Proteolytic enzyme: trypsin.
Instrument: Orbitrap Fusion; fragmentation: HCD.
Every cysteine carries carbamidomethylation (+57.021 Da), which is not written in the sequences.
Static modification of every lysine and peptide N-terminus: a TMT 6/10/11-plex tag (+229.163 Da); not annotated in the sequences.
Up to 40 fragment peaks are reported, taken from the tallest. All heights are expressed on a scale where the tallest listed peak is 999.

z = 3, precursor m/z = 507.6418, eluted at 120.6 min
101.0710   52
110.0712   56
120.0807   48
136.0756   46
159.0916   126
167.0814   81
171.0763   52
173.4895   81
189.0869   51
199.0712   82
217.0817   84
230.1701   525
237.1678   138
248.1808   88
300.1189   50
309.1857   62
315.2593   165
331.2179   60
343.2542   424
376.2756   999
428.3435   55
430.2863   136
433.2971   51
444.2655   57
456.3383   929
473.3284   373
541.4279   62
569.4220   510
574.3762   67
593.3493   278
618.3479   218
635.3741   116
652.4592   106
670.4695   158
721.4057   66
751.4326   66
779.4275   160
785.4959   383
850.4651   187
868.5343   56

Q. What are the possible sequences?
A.
- ILITDTQMK (high)

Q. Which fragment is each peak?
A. Q immonium at 101.0710 | internal TD-CO at 189.0869 | internal TD-H2O at 199.0712 | internal TD at 217.0817 | whole tag at 230.1701 | a1 at 315.2593 | b1 at 343.2542 | y1 at 376.2756 | a2 at 428.3435 | b2 at 456.3383 | a3 at 541.4279 | b3 at 569.4220 | y3-NH3 at 618.3479 | y3 at 635.3741 | b4-H2O at 652.4592 | b4 at 670.4695 | b5 at 785.4959 | b6-H2O at 868.5343

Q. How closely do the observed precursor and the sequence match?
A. The calculated value is m/z 507.6423, and the resulting error is -0.9 ppm.

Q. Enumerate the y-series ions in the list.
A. y1 and y3.